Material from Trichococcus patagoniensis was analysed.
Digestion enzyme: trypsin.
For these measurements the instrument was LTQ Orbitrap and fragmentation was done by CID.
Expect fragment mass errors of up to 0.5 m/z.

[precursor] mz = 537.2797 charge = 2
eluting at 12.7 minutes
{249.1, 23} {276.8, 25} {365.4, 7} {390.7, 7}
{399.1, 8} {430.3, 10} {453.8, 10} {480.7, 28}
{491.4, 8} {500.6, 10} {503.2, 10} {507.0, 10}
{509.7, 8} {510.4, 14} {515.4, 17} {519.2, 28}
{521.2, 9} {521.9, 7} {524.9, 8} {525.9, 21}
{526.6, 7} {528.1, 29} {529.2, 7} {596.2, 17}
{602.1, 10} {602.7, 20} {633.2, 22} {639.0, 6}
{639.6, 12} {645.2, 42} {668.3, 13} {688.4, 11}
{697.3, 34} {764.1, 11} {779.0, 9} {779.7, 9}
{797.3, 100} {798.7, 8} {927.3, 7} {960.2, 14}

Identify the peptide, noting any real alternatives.
* LYEETKYK 99%

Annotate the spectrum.
249.1 -> a2; 276.8 -> b2; 399.1 -> y6^2; 480.7 -> y7^2; 521.9 -> y4-17; 528.1 -> precursor-18^2; 668.3 -> y5; 764.1 -> b6; 797.3 -> y6; 927.3 -> b7; 960.2 -> y7

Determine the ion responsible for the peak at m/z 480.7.
At m/z 480.7 the ion is y7^2, which denotes the last 7 residues (YEETKYK), charge 2+.

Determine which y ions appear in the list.
y5, y6 and y7.

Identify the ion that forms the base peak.
You are looking at y6 at m/z 797.3, which corresponds to the last 6 residues (EETKYK), charge 1+.